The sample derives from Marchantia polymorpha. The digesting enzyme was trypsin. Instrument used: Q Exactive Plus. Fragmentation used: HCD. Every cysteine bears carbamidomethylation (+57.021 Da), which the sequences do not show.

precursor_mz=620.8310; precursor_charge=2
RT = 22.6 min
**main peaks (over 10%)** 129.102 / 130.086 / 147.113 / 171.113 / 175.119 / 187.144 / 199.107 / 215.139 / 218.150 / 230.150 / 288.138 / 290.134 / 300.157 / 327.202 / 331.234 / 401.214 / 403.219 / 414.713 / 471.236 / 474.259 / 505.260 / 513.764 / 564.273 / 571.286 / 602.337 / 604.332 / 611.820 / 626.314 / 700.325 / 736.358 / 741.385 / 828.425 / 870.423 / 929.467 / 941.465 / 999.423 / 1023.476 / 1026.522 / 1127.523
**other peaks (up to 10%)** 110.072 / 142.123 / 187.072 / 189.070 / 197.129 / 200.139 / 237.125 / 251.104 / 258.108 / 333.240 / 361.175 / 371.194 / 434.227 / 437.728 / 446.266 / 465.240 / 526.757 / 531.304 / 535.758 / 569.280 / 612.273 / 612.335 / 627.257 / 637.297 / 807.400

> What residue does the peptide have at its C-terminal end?
The residue is arginine (R).

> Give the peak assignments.
y6 at 700.325, y9^2 at 513.764, y3 at 401.214, int(PTK) at 327.202, y9 at 1026.522, b2 at 215.139, y1 at 175.119, p-H2O^2 at 611.820, a2 at 187.144, y7^2 at 414.713, int(PTKPSD) at 626.314, y7 at 828.425, y8 at 929.467, y8^2 at 465.240, b2-H2O at 197.129

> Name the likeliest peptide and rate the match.
LTPTKPSDPER
Confidence in the match: 0.99
Apparently also in the isolation window: IGEAEHVASEAK, charge 2, m/z 620.81; its peaks: y1 at 147.113, b2 at 171.113, y2 at 218.150, b3 at 300.157, b4 at 371.194, y4 at 434.227, y5 at 505.260, y6 at 604.332, b6 at 637.297, b7 at 736.358, y7 at 741.385, b8 at 807.400, y9 at 941.465, b10 at 1023.476